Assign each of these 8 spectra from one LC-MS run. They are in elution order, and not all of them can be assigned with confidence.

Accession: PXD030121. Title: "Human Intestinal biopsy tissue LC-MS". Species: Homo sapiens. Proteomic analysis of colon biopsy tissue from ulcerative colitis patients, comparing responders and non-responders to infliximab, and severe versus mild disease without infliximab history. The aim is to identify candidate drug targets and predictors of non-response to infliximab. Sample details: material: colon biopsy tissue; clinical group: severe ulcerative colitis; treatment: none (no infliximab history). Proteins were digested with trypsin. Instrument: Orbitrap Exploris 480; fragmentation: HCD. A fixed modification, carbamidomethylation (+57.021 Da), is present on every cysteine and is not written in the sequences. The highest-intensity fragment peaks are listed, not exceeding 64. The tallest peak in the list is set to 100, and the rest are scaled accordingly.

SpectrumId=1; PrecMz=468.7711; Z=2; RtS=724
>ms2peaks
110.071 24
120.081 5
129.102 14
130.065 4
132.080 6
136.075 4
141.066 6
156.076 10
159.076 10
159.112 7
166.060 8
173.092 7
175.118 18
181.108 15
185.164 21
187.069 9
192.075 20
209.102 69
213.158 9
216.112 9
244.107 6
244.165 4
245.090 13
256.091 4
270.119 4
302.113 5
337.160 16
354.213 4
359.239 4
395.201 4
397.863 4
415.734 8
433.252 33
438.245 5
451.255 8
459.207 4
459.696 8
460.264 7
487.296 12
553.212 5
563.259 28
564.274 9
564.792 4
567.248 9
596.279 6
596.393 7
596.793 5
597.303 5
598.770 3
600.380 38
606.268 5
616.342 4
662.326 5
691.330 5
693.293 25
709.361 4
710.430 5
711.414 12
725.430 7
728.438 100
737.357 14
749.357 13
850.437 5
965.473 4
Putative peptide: AHQLQALR
Confidence: confident, 99%
PTMs: none; Source protein: Chromogranin-A (CHGA, P10645); Measured neutral mass: 935.528 Da; Order taken from the database: A6-L7
Annotation: 110.071: imm H, 175.118: y1, 181.108: a2, 209.102: b2, 337.160: b3, 359.239: y3, 433.252: y7²⁺, 487.296: y4, 600.380: y5, 711.414: y6-NH3, 728.438: y6

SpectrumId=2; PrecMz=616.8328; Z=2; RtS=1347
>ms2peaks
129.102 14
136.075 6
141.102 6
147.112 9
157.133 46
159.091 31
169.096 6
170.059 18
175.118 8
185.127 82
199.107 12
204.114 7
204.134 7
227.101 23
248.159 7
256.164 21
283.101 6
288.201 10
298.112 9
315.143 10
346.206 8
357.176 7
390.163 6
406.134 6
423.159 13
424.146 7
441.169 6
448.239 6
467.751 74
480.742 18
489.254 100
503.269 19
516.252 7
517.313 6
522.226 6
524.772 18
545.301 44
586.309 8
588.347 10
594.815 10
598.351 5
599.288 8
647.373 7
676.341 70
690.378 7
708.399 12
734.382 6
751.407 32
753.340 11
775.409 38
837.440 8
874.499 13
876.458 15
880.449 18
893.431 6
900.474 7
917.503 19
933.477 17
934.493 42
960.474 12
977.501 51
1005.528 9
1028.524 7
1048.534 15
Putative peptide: ALAPEYAK(+43.01)AAGK
Confidence: fairly confident, 90%
PTMs: carbamylation on K8; Source protein: Protein disulfide-isomerase (P4HB, P07237); Measured neutral mass: 1231.651 Da; Order taken from the database: A1-L2, A7-K8
Annotation: 129.102: y1-H2O, 136.075: imm Y, 141.102: internal-AP-CO, 147.112: y1, 157.133: a2, 169.096: internal-AP, 185.127: b2, 199.107: internal-PE-CO, 204.134: y2, 227.101: internal-PE, 256.164: b3, 346.206: y4, 390.163: internal-PEY, 480.742: y9-NH3²⁺, 489.254: y9²⁺, 524.772: y10²⁺, 588.347: y6, 734.382: y7-NH3, 751.407: y7, 880.449: y8, 960.474: y9-NH3, 977.501: y9, 1048.534: y10

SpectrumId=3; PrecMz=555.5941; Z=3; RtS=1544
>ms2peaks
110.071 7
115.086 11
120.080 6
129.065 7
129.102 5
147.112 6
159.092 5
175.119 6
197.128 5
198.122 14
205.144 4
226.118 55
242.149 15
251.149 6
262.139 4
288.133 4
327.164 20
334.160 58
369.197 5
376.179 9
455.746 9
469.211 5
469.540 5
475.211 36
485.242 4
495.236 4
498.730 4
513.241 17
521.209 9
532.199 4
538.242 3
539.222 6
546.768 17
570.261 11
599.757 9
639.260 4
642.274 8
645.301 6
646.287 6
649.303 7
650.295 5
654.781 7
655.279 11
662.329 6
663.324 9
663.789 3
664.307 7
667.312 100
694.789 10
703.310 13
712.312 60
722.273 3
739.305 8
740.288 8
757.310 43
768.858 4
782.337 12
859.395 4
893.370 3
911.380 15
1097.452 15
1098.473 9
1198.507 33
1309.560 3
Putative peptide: GAIPQTWEDPGHNDK
Confidence: confident, 99%
PTMs: none; Source protein: Inorganic pyrophosphatase (PPA1, Q15181); Measured neutral mass: 1663.760 Da; Order taken from the database: G1-A2
Annotation: 110.071: imm H, 129.065: b2, 129.102: y1-H2O, 147.112: y1, 159.092: imm W, 198.122: internal-PQ-CO, 226.118: internal-PQ, 242.149: b3, 262.139: y2, 288.133: internal-TW, 327.164: internal-PQT, 334.160: y6²⁺, 376.179: y3, 475.211: y12³⁺, 513.241: y4, 521.209: internal-PGHND, 532.199: internal-TWED, 570.261: y5, 599.757: y10²⁺, 645.301: b12²⁺, 649.303: y6-H2O, 654.781: y11-H2O²⁺, 655.279: y11-NH3²⁺, 663.789: y11²⁺, 667.312: y6, 703.310: y12-H2O²⁺, 712.312: y12²⁺, 757.310: internal-PQTWED, 768.858: y13²⁺, 782.337: y7, 893.370: y8-H2O, 911.380: y8, 1097.452: y9, 1198.507: y10

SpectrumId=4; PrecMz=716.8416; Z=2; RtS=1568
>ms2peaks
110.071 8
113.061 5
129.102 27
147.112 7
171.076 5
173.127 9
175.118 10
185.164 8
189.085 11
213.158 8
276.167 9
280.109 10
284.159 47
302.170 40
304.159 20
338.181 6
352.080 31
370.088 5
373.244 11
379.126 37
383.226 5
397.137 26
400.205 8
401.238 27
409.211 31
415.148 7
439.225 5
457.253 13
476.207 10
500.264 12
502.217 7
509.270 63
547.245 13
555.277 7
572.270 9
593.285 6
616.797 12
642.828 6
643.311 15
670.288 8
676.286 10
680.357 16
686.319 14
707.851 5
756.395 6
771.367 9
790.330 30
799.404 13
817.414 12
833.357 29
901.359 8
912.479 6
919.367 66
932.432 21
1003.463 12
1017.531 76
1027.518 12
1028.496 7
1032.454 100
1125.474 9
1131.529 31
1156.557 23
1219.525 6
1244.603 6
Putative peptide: TSLVIENEAGDER
Confidence: fairly confident, 90%
PTMs: none; Source protein: Inter-alpha-trypsin inhibitor heavy chain H2 (ITIH2, P19823); Measured neutral mass: 1431.669 Da; Order taken from the database: T1-S2, G10-D11
Annotation: 171.076: b2-H2O, 175.118: y1, 189.085: b2, 284.159: b3-H2O, 302.170: b3, 304.159: y2, 373.244: a4, 383.226: b4-H2O, 401.238: b4, 476.207: y4, 547.245: y5, 676.286: y6, 790.330: y7, 901.359: y8-H2O, 919.367: y8, 1032.454: y9, 1131.529: y10, 1244.603: y11

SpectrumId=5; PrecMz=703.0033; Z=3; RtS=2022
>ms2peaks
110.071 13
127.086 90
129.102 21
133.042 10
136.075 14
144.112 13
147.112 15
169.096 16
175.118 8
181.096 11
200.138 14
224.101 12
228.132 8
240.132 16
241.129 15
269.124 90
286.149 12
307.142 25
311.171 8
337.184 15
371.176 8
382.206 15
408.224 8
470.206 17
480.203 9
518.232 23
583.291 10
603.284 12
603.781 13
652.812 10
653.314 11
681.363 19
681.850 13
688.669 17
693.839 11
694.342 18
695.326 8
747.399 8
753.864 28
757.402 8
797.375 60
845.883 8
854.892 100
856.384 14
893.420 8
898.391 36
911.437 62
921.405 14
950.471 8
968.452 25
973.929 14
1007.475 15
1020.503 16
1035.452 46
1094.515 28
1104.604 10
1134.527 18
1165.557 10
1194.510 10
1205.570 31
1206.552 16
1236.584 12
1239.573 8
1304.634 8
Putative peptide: K(+43.01)NLDSTTVAVHGEEIYCK
Confidence: fairly confident, 90%
PTMs: carbamylation on K1; Source protein: Cysteine and glycine-rich protein 1 (CSRP1, P21291); Measured neutral mass: 2105.988 Da; Order taken from the database: G12-E14
Annotation: 110.071: imm H, 129.102: y1-H2O, 133.042: imm C(cam), 136.075: imm Y, 144.112: a1, 147.112: y1, 200.138: internal-NL-CO, 228.132: internal-NL, 269.124: b2-NH3, 286.149: b2, 307.142: y2, 382.206: b3-NH3, 470.206: y3, 518.232: y8²⁺, 583.291: y4, 603.284: y10²⁺, 603.781: y10²⁺ isotope, 652.812: y11²⁺, 653.314: y11²⁺ isotope, 694.342: y12-H2O²⁺, 753.864: y13²⁺, 797.375: y14²⁺, 845.883: y15-H2O²⁺, 854.892: y15²⁺, 898.391: y7, 911.437: y16²⁺, 968.452: y17²⁺, 1035.452: y8, 1134.527: y9, 1205.570: y10, 1304.634: y11

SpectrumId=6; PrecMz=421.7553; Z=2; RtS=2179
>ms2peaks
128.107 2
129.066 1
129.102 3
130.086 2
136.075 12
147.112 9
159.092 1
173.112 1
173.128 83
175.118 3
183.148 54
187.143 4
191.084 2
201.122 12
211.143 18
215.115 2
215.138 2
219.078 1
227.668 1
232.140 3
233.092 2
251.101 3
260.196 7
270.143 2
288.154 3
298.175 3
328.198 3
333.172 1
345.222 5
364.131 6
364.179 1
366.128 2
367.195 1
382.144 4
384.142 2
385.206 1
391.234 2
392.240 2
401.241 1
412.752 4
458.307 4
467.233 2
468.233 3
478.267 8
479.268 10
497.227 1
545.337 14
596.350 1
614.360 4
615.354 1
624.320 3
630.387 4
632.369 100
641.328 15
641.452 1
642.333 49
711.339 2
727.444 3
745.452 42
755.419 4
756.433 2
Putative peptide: PLSSILGR
Confidence: confident, 99%
PTMs: none; Source protein: SHC-transforming protein 1 (SHC1, P29353); Measured neutral mass: 841.496 Da; Order taken from the database: none
Annotation: 173.128: internal-LS-CO, 175.118: y1, 183.148: a2, 201.122: internal-LS, 211.143: b2, 215.115: y2-NH3, 232.140: y2, 270.143: internal-LSS-H2O, 288.154: internal-LSS, 298.175: b3, 328.198: y3-NH3, 345.222: y3, 367.195: b4-H2O, 385.206: b4, 412.752: precursor-H2O²⁺, 458.307: y4, 545.337: y5, 614.360: y6-H2O, 632.369: y6, 727.444: y7-H2O, 745.452: y7

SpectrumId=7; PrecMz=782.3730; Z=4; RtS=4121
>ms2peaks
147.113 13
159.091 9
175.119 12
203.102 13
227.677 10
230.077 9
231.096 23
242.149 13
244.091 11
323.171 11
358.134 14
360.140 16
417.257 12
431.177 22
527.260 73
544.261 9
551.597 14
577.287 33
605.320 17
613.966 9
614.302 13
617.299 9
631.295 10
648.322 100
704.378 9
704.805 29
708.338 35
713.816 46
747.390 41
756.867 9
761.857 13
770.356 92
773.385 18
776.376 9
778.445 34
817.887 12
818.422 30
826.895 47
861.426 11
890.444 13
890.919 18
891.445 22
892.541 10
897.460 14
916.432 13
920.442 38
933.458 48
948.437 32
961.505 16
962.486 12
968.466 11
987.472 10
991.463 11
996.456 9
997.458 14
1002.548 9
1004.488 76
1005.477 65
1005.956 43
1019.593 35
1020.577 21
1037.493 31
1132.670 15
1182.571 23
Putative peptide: TPGAVNACHLSCSALLQDNIADAVACAK(+43.01)R
Confidence: fairly confident, 90%
PTMs: carbamylation on K28; Source protein: Lysozyme C (LYZ, P61626); Measured neutral mass: 3125.463 Da; Order taken from the database: T1-A14, N19-I20, A27-K28
Annotation: 175.119: y1, 230.077: internal-DN, 242.149: internal-LQ, 244.091: internal-QD, 358.134: internal-QDN, 417.257: y3, 577.287: y4, 631.295: y5-NH3, 648.322: y5, 704.805: b14-H2O²⁺, 713.816: b14²⁺, 747.390: y6, 770.356: b15²⁺, 817.887: b16-H2O²⁺, 818.422: y7, 826.895: b16²⁺, 890.919: b17²⁺, 916.432: y8-NH3, 933.458: y8, 948.437: b18²⁺, 987.472: y9-NH3, 996.456: b19-H2O²⁺, 1004.488: y9

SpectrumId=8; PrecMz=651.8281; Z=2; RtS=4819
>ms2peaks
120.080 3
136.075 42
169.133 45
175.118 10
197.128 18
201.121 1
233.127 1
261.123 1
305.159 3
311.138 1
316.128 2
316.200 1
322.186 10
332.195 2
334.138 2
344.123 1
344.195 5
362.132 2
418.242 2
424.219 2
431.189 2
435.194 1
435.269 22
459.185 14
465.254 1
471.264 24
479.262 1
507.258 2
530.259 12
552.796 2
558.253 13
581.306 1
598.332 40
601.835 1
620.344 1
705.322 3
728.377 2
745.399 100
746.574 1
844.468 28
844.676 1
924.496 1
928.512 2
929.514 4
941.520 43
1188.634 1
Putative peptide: (-18.01)-ESYPVFYLFR
Confidence: leaning, 75%
Measured neutral mass: 1301.642 Da
Annotation: 120.080: imm F, 136.075: imm Y, 169.133: internal-PV-CO, 175.118: y1, 197.128: internal-PV, 233.127: internal-YP-CO, 261.123: internal-YP, 305.159: y2-NH3, 311.138: internal-FY, 322.186: y2, 334.138: a3, 344.123: b3-H2O, 344.195: internal-PVF, 362.132: b3, 418.242: y3-NH3, 424.219: internal-FYL, 431.189: a4, 435.269: y3, 459.185: b4, 471.264: y7²⁺, 507.258: internal-YPVF, 530.259: a5, 552.796: y8²⁺, 558.253: b5, 581.306: y4-NH3, 598.332: y4, 620.344: internal-PVFYL, 705.322: b6, 728.377: y5-NH3, 745.399: y5, 844.468: y6, 924.496: y7-NH3, 941.520: y7